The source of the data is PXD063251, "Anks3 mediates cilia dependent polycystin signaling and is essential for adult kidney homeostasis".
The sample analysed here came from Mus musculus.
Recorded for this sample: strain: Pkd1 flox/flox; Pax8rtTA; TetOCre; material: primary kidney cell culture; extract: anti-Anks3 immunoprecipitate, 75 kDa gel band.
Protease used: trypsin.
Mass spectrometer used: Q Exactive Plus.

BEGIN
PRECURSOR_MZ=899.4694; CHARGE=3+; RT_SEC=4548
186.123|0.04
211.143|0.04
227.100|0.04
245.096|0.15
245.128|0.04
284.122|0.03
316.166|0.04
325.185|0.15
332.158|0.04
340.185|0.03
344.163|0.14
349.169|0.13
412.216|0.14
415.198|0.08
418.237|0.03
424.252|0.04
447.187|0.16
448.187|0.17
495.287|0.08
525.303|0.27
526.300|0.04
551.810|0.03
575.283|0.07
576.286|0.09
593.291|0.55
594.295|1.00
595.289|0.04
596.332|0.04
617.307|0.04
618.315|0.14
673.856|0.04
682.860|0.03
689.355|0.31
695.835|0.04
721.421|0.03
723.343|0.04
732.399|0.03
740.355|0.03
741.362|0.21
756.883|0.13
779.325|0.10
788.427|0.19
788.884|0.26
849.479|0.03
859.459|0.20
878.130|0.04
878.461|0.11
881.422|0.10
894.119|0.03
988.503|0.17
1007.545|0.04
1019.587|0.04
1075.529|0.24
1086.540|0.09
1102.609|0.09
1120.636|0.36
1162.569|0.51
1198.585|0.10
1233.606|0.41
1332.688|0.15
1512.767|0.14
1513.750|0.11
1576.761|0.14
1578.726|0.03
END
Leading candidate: LPEGKPVQVATPM(+15.99)VASSEAVAAEKDR (very strong)
PTMs: oxidation on M13
Monoisotopic mass: 2695.3851 Da
Error: +0.5 ppm
Explained intensity: 61%
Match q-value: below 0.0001
From protein: Rab11 family-interacting protein 5 (Rab11fip5, Q8R361)
Peak assignments: {"186.123": "GK internal", "211.143": "b2", "227.100": "PE internal", "245.096": "PM(+15.99) internal", "284.122": "PEG internal", "325.185": "PVQ internal", "340.185": "b3", "344.163": "PM(+15.99)V internal", "412.216": "PEGK internal", "415.198": "PM(+15.99)VA internal", "418.237": "y3", "424.252": "PVQV internal", "525.303": "b5", "551.810": "b11-H2O++", "617.307": "y12++", "618.315": "y5", "673.856": "b13-H2O++", "682.860": "b13++", "689.355": "y6", "721.421": "b7", "732.399": "b14++", "740.355": "y14++", "756.883": "y15-CH4SO++", "788.427": "y7", "788.884": "y15++", "849.479": "b8", "859.459": "y8", "878.130": "precursor-CH4SO+++", "878.461": "precursor-CH4SO+++ isotope", "988.503": "y9", "1019.587": "b10", "1075.529": "y10", "1086.540": "y21++", "1102.609": "b11-H2O", "1120.636": "b11", "1162.569": "y11", "1233.606": "y12", "1332.688": "y13", "1512.767": "y15-CH4SO", "1576.761": "y15"}